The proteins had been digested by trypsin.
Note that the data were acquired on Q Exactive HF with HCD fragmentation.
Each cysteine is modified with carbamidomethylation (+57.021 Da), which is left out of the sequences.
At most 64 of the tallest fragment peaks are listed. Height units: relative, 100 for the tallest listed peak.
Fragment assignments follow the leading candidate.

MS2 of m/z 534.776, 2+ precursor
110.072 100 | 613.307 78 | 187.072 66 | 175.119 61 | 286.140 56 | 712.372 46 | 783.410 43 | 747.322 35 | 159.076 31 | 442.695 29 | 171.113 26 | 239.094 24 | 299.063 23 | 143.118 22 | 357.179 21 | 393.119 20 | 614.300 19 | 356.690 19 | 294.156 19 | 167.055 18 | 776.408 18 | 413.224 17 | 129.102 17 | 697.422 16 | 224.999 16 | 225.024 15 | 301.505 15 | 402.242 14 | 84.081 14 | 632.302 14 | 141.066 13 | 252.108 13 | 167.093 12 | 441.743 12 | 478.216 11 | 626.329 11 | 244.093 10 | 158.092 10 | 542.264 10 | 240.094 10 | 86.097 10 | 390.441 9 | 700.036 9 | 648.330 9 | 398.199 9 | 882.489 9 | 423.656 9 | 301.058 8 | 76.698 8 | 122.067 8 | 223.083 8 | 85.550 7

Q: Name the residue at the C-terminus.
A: R, arginine.

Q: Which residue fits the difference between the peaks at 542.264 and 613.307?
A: The residue mass of alanine (A) is 71.037, which matches the gap of 71.043.

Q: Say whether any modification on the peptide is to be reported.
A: No.

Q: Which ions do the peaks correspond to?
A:
| m/z | ion |
|---|---|
| 110.072 | immonium H |
| 143.118 | internal VA-CO |
| 158.092 | y(1)-NH3+ |
| 159.076 | a(2)+ |
| 171.113 | internal VA |
| 175.119 | y(1)+ |
| 187.072 | b(2)+ |
| 286.140 | b(3)+ |
| 356.690 | y(6)++ |
| 357.179 | b(4)+ |
| 413.224 | y(3)+ |
| 441.743 | y(8)++ |
| 542.264 | y(4)+ |
| 613.307 | y(5)+ |
| 712.372 | y(6)+ |
| 783.410 | y(7)+ |

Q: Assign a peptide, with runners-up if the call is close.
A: GEVAVAEHTR
Reliability: 0.99

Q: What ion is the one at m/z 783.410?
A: The signal at m/z 783.410 corresponds to y(7)+, namely the last 7 residues (AVAEHTR), charge 1+.

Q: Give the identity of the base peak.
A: Peak at m/z 110.072, assigned immonium H: the immonium ion of histidine.

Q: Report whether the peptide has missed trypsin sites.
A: Count: 0.

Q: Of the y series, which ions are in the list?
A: y1, y3, y4, y5, y6, y7 and y8.